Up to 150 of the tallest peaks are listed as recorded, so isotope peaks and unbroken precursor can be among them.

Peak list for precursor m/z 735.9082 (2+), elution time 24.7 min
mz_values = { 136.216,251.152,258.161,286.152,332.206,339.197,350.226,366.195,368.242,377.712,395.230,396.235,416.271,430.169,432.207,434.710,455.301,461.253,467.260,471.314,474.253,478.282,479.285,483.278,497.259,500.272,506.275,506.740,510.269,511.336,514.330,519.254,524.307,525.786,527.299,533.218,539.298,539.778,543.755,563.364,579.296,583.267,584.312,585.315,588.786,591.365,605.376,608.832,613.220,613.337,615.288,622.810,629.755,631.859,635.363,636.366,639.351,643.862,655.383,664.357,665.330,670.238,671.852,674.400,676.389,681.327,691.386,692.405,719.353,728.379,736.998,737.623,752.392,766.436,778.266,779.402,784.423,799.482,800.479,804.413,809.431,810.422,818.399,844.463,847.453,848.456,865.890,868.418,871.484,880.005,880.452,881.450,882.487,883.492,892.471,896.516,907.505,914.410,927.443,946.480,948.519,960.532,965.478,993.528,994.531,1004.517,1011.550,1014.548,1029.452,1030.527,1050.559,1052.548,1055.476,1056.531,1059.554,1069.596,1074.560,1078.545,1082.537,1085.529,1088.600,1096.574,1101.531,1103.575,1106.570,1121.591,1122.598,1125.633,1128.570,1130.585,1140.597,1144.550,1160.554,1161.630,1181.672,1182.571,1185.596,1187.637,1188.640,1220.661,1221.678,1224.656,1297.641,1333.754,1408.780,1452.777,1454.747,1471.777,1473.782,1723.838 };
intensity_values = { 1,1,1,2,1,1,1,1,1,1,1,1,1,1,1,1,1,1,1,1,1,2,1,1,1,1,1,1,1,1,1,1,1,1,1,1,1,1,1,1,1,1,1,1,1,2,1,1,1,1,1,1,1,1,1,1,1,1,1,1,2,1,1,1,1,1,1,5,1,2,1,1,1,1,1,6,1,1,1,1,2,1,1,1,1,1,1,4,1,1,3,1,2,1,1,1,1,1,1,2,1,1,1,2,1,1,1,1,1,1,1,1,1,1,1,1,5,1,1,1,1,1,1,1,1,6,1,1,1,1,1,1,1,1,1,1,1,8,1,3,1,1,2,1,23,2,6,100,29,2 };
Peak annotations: y(7) (779.402), y(8) +T (880.452), y(9) +L (993.528), y(10) +Q (1121.591), y(11) +V (1220.661), y(12) +L (1333.754), b(2) +HL (251.152), b(3) +V (350.226), b(4) +Q (478.282), b(5) +L (591.365), b(6) +T (692.405), b(7)^2+ +P (395.230), b(9)^2+ +GS (467.260), b(10) +Y (1096.574), y(6)-NH3 (665.330), y(8)-NH3^2+ (432.207), y(10)-H2O (1103.575), b(3)-H2O (332.206), b(4)-NH3 (461.253), b(6)-H2O (674.400), b(4) isotope (479.285), y(8) isotope (881.450), y(9) isotope (994.531), y(10) isotope (1122.598)
Candidates, best first:
1. HLVQLTPGSYLDK - strong, 90%
Molecular formula: C67H107N17O20; Theoretical neutral mass: 1469.7878 Da; Share of listed intensity explained: 13%; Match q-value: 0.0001; Precursor neutral mass: 1469.802 Da
Another precursor seems to contribute: WVLQHGM[Oxidation]PIFTK (2+, m/z 736.89): b(4) (527.299), b(5) (664.357), y(7) (809.431), b(7) (868.418), b(8) (965.478), y(10) (1187.637)

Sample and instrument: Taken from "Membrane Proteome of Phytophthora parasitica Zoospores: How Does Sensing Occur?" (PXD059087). Sample organism: Phytophthora nicotianae. Experimental condition: material: zoospore flagella membrane fraction; time: zoospore stage; medium: V8 liquid medium, then 2% water agar for 7 days, zoospores released in water; extract: membrane-enriched (Mem-PER), SDS-PAGE gel band in-gel tryptic digest. Enzyme: trypsin. What were the spectra measured on? timsTOF Pro.